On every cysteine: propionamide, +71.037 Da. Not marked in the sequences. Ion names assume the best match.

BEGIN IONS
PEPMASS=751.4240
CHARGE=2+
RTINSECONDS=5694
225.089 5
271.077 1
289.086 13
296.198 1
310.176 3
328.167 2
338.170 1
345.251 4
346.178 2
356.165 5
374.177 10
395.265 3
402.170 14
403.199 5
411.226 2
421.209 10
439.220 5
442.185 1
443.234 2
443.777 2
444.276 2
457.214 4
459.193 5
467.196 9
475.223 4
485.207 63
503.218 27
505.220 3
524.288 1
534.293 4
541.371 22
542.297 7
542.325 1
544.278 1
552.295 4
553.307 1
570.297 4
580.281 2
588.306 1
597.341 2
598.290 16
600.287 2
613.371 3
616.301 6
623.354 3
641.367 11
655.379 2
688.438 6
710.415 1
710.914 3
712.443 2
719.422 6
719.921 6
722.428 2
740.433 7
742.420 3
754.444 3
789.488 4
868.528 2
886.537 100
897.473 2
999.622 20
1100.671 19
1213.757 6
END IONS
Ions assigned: 345.25 [y3 +VVK]; 541.37 [y5 +PV]; 688.44 [y6 +F]; 789.49 [y7 +T]; 886.54 [y8 +P]; 443.78 [y8++]; 999.62 [y9 +L]; 1100.67 [y10 +T]; 1213.76 [y11 +L]; 289.09 [b2 +[Formyl]-EM]; 402.17 [b3 +L]; 503.22 [b4 +T]; 616.30 [b5 +L]; 868.53 [y8-H2O]; 542.33 [y10-NH3++]; 271.08 [b2-H2O]; 485.21 [b4-H2O]; 598.29 [b5-H2O]; 374.18 [a3]; 475.22 [a4]; 588.31 [a5]; 742.42 [parent-H2O++]; 296.20 [internal-PVV]; 328.17 [internal-MLT-H2O]; 346.18 [internal-MLT]; 395.27 [internal-PVVV]; 542.30 [internal-PTFPV]; 641.37 [internal-PTFPVV]; 444.28 [y8++ iso1]
Candidate peptides:
#1 [Formyl]-EMLTLPTFPVVVK	90%
PTMs: formylation on the N-terminus
Calculated mass: 1500.8262 Da
Precursor error: +4.8 ppm
Bonds covered: 8 of 12
Protein's organism: Homo sapiens
Order not shown by the fragments: E1-M2, P9-V10, V11-K13

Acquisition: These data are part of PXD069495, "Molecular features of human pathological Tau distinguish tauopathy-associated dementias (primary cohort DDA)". The sample was obtained from Homo sapiens. The sample: material: cerebral cortex; clinical group: chronic traumatic encephalopathy; extract: sarkosyl-insoluble fraction. Proteolysis: trypsin. The measurements were made on timsTOF Pro.